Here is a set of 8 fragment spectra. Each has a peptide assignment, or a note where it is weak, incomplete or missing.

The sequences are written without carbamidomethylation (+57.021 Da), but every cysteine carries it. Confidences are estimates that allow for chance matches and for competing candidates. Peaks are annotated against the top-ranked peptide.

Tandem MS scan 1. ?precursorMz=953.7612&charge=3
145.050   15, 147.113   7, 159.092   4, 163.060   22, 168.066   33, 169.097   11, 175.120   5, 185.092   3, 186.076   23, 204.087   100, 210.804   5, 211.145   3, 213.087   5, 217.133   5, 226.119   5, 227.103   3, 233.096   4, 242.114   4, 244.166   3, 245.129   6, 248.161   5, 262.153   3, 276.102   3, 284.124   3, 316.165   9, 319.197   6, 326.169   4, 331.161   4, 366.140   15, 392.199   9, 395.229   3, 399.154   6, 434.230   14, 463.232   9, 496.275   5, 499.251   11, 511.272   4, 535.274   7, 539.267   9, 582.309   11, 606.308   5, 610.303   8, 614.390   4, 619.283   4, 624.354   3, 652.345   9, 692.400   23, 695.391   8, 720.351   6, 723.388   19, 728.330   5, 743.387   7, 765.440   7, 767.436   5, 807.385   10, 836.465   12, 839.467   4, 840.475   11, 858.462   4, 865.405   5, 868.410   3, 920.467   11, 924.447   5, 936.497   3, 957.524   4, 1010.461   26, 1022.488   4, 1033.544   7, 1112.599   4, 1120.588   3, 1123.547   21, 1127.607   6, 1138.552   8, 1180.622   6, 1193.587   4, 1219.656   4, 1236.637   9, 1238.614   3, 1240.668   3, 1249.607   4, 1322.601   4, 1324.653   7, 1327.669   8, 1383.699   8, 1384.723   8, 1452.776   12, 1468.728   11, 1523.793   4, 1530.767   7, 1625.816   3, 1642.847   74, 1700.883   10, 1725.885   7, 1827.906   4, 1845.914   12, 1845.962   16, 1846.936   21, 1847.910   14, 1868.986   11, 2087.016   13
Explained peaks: 147.113 (y1+), 248.161 (y2+), 319.197 (y3+), 434.230 (y4+), 535.274 (y5+), 606.308 (y6+), 720.351 (y7+), 807.385 (y8+), 920.467 (y9+), 1033.544 (y10+), 1180.622 (y11+), 169.097 (b2+), 316.165 (b3+), 463.232 (b4+), 610.303 (b5+), 723.388 (b6+), 836.465 (b7+), 1324.653 (b12+), 582.309 (y11-NH3++), 695.391 (a6+), 168.066 (oxonium HexNAc-2H2O), 186.076 (oxonium HexNAc-H2O), 204.087 (oxonium HexNAc), 366.140 (oxonium HexHexNAc), 1642.847 (Y0+), 1845.914 (Y1+), 217.133 (int. PF-CO), 245.129 (int. PF), 392.199 (int. PFF), 539.267 (int. PFFF), 652.345 (int. PFFFL)
Top hit: APFFFLLSN(HexNAc2Hex5)ATDATK, 90%

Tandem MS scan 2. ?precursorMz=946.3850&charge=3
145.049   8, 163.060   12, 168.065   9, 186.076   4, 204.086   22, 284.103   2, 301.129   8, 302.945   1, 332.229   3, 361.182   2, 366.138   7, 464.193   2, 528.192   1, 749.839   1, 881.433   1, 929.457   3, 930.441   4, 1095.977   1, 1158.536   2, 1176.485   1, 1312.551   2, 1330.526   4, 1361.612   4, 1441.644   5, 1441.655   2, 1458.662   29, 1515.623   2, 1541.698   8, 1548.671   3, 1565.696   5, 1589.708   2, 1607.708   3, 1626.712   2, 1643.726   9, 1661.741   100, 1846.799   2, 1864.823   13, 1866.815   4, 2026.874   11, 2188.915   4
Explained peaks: 332.229 (y3+), 881.433 (y8+), 1158.536 (y10+), 301.129 (b2+), 464.193 (b3+), 1312.551 (b11+), 168.065 (oxonium HexNAc-2H2O), 186.076 (oxonium HexNAc-H2O), 204.086 (oxonium HexNAc), 366.138 (oxonium HexHexNAc), 528.192 (oxonium Hex2HexNAc), 1458.662 (Y0+), 1661.741 (Y1+), 1864.823 (Y2+), 2026.874 (Y3+), 2188.915 (Y4+)
Top hit: YHYN(HexNAc2Hex6)GTFEDGKK, 90%

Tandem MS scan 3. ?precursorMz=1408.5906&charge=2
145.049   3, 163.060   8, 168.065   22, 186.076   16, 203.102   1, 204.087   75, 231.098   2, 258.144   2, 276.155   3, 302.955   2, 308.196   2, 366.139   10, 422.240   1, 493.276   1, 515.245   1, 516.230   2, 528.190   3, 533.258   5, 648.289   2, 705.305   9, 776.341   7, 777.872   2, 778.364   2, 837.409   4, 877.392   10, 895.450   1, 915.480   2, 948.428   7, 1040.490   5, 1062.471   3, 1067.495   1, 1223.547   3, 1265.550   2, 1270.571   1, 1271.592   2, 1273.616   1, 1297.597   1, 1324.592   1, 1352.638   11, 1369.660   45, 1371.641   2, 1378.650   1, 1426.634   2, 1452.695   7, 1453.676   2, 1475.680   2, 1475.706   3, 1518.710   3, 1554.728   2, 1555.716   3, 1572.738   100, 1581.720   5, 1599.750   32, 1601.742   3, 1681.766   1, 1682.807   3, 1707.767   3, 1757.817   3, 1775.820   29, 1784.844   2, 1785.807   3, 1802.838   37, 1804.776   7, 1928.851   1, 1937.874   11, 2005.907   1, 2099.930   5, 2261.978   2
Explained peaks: 276.155 (y2+), 533.258 (y4+), 648.289 (y5+), 705.305 (y6+), 776.341 (y7+), 877.392 (y8+), 948.428 (y9+), 1062.471 (y10+), 1369.660 (y13+), 231.098 (b2+), 895.450 (b9+), 1067.495 (b11+), 1324.592 (b13+), 258.144 (y2-H2O+), 515.245 (y4-H2O+), 516.230 (y4-NH3+), 1352.638 (y13-NH3+), 203.102 (a2+), 168.065 (oxonium HexNAc-2H2O), 186.076 (oxonium HexNAc-H2O), 204.087 (oxonium HexNAc), 366.139 (oxonium HexHexNAc), 528.190 (oxonium Hex2HexNAc), 1599.750 (Y0+), 1802.838 (Y1+), 2005.907 (Y2+), 308.196 (int. PPL), 422.240 (int. PPLN), 493.276 (int. PPLNA)
Top hit: TEPPLN(HexNAc2Hex5)ATAGDQEEK, 90%

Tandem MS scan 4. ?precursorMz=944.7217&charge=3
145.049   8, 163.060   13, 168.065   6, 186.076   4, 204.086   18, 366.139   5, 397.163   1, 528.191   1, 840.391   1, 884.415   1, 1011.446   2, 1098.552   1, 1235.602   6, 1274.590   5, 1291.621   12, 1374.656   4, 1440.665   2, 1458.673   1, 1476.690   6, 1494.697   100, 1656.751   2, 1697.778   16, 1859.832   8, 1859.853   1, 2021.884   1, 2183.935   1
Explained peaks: none made
Top hit: unidentified

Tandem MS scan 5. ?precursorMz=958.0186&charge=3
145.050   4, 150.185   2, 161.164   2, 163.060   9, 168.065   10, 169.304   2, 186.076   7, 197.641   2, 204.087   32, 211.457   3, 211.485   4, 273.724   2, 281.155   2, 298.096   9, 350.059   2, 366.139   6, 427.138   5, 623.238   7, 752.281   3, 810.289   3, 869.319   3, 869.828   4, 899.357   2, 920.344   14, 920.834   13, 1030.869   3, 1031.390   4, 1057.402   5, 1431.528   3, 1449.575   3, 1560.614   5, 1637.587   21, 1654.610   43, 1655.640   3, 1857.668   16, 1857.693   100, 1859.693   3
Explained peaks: 623.238 (y5+), 752.281 (y6+), 899.357 (y7+), 298.096 (b2+), 427.138 (b3+), 168.065 (oxonium HexNAc-2H2O), 186.076 (oxonium HexNAc-H2O), 204.087 (oxonium HexNAc), 366.139 (oxonium HexHexNAc), 1654.610 (Y0+), 1857.693 (Y1+)
Top hit: CHEGN(HexNAc2Hex5)GTFECGACR with an M+1 precursor, 90%

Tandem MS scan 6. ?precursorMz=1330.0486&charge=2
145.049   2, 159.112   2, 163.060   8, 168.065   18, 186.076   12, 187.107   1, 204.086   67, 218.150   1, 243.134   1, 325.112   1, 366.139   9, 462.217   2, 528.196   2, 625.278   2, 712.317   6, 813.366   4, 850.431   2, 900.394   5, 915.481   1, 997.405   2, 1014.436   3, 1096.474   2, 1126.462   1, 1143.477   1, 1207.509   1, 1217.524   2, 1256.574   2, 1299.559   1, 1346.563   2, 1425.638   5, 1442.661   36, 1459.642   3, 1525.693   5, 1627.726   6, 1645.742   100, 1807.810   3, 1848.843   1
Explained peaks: 218.150 (y2+), 462.217 (y4+), 625.278 (y5+), 712.317 (y6+), 813.366 (y7+), 900.394 (y8+), 1014.436 (y9+), 1143.477 (y10+), 1256.574 (y11+), 187.107 (b2+), 1096.474 (b10+), 997.405 (y9-NH3+), 1126.462 (y10-NH3+), 1207.509 (b11-H2O+), 159.112 (a2+), 168.065 (oxonium HexNAc-2H2O), 186.076 (oxonium HexNAc-H2O), 204.086 (oxonium HexNAc), 366.139 (oxonium HexHexNAc), 528.196 (oxonium Hex2HexNAc), 1442.661 (Y0+), 1645.742 (Y1+), 1848.843 (Y2+), 243.134 (int. LE)
Top hit: SVLEN(HexNAc2Hex5)STSYDEAK, 90%

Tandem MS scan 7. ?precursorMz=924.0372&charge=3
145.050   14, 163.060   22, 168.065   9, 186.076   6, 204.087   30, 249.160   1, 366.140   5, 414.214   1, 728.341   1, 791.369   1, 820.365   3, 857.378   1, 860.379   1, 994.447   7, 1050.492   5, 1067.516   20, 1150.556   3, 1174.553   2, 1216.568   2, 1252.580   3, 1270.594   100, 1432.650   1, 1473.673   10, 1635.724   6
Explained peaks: 791.369 (y6+), 414.214 (b3+), 820.365 (b6+), 249.160 (a2+), 168.065 (oxonium HexNAc-2H2O), 186.076 (oxonium HexNAc-H2O), 204.087 (oxonium HexNAc), 366.140 (oxonium HexHexNAc), 1067.516 (Y0+), 1270.594 (Y1+), 1473.673 (Y2+), 1635.724 (Y3+)
Top hit: YIHEN(HexNAc2Hex8)YTK, 90%

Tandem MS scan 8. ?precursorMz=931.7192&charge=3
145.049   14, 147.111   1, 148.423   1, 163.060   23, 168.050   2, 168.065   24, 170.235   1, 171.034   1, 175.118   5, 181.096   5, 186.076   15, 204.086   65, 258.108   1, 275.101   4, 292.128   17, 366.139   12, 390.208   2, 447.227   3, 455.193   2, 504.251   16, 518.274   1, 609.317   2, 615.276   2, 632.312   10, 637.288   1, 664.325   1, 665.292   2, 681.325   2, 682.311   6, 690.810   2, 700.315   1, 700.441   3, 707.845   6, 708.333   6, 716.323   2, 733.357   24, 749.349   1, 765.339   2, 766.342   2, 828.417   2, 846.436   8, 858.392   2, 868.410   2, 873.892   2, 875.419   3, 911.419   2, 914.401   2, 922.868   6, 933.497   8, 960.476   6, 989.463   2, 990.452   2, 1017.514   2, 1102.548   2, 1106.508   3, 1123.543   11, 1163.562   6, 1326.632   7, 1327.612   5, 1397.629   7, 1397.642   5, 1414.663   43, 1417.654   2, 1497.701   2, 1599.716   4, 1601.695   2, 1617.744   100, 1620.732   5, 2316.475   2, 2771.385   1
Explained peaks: 175.118 (y1+), 390.208 (y3+), 447.227 (y4+), 504.251 (y5+), 632.312 (y6+), 733.357 (y7+), 846.436 (y8+), 960.476 (y9+), 1123.543 (y10+), 292.128 (b2+), 455.193 (b3+), 682.311 (b5+), 911.419 (b7+), 615.276 (y6-NH3+), 716.323 (y7-NH3+), 828.417 (y8-H2O+), 1106.508 (y10-NH3+), 275.101 (b2-NH3+), 665.292 (b5-NH3+), 766.342 (b6-NH3+), 168.065 (oxonium HexNAc-2H2O), 186.076 (oxonium HexNAc-H2O), 204.086 (oxonium HexNAc), 366.139 (oxonium HexHexNAc), 707.845 (Y0++), 1414.663 (Y0+), 1617.744 (Y1+)
Top hit: YQYN(HexNAc2Hex6)LTQGGSQR, 90%

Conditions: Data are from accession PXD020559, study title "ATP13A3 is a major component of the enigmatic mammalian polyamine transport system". The biological source of the sample is Cricetulus griseus. Cleavage enzyme: trypsin. Instrument for these spectra: Q Exactive HF. The peak lists were processed by MaxQuant, which moves fragments of known charge to their 1+ m/z.